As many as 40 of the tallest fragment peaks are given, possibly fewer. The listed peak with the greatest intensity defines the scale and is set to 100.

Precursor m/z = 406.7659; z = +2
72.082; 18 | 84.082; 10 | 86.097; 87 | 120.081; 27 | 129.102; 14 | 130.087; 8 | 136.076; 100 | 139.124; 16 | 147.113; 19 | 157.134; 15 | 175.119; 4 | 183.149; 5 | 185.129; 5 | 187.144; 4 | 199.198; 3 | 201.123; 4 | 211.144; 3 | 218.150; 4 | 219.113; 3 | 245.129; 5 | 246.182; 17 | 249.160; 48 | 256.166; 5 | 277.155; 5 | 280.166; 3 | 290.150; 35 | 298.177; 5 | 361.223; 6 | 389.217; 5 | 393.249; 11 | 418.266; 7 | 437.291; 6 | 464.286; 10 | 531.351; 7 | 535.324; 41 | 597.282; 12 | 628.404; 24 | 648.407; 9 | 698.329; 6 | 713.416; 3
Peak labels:
| m/z | ion |
|---|---|
| 84.082 | imm. K-NH3 |
| 86.097 | imm. L/I |
| 129.102 | y_1-H2O |
| 130.087 | y_1-NH3 |
| 147.113 | y_1 |
| 157.134 | a_2 |
| 185.129 | b_2 |
| 201.123 | y_2-NH3 |
| 218.150 | y_2 |
| 280.166 | int PLS-H2O |
| 298.177 | int PLS |
| 418.266 | y_4 |
| 464.286 | b_5-H2O |
| 531.351 | y_5 |
| 628.404 | y_6 |
| 648.407 | b_7-H2O |
ID: AIPLSIAK 99%
PTMs: none | Elemental formula: C38H69N9O10 | Error: +0.6 ppm | Explained intensity: 37% | Backbone bonds with an ion: 5 of 7 | Measured neutral mass: 811.517 Da | Order not fixed by the main ion series: A1-I2, S5-I6

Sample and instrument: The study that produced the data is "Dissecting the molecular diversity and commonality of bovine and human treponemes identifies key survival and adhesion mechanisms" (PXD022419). Cell pellets lysed in SDS/DTT with heating and sonication, FASP digestion with trypsin, desalted; nanoLC on a 50 cm C18 column with a 90 min gradient; Q Exactive data-dependent top-10 HCD. Enzyme used for proteolysis: trypsin. The mass spectrometer was Q Exactive.